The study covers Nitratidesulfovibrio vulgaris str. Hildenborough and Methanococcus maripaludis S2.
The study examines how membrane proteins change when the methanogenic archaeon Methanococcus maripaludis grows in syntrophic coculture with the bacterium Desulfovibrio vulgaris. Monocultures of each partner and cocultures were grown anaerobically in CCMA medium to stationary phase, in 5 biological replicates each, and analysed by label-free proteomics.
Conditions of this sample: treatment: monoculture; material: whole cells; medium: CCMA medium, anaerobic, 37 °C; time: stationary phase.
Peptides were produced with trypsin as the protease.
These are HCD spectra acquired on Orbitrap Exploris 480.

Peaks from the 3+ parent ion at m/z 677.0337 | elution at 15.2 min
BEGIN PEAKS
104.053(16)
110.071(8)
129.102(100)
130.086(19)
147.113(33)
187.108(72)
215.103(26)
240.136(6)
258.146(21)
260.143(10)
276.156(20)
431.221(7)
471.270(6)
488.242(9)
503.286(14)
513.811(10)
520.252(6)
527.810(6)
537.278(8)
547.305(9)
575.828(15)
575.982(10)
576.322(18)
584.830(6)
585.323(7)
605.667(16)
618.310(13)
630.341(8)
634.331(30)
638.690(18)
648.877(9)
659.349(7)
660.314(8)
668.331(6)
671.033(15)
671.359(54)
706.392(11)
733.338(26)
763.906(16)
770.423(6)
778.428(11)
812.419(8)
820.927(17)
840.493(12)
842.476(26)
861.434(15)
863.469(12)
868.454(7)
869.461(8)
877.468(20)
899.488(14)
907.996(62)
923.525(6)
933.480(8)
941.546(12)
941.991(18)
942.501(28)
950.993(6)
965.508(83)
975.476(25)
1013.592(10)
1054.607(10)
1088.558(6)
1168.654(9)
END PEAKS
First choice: DVMKRPITLNKDDNIEK
Estimated probability: 0.99
Formula: C86H149N25O29S | Calculated mass: 2028.0674 Da | Precursor error: +5.9 ppm | Matched intensity: 73% | From protein: CBS domain-containing protein (MMP0278, Q6M0J2) | Residues: 6-22 | Observed mass: 2028.079 Da | Order not fixed by the main ion series: P6-T8
Labelled peaks: 129.102 -> y1-H2O | 187.108 -> a2 | 907.996 -> y15++ | 671.359 -> parent-NH3+++ | 147.113 -> y1 | 733.338 -> y6 | 842.476 -> y14++ | 215.103 -> b2 | 975.476 -> y8 | 258.146 -> y2-H2O | 877.468 -> b15++ | 276.156 -> y2 | 130.086 -> y1-NH3 | 941.991 -> b16++ | 638.690 -> y16+++ | 576.322 -> b10-NH3++ | 820.927 -> b14++ | 763.906 -> b13++ | 104.053 -> Imm-M | 605.667 -> y15+++ | 861.434 -> y7 | 575.828 -> b10-H2O++ | 671.033 -> parent-H2O+++ | 503.286 -> y4 | 899.488 -> y15-NH3++ | 618.310 -> y5 | 706.392 -> b12++ | 778.428 -> y13++ | 1054.607 -> b9 | 260.143 -> int(MK) | 648.877 -> b11++ | 1168.654 -> b10 | 488.242 -> y8++ | 933.480 -> b16-NH3++ | 630.341 -> b5 | 812.419 -> b14-NH3++ | 431.221 -> y7++ | 471.270 -> b8++ | 1088.558 -> y9 | 584.830 -> b10++ | 527.810 -> b9++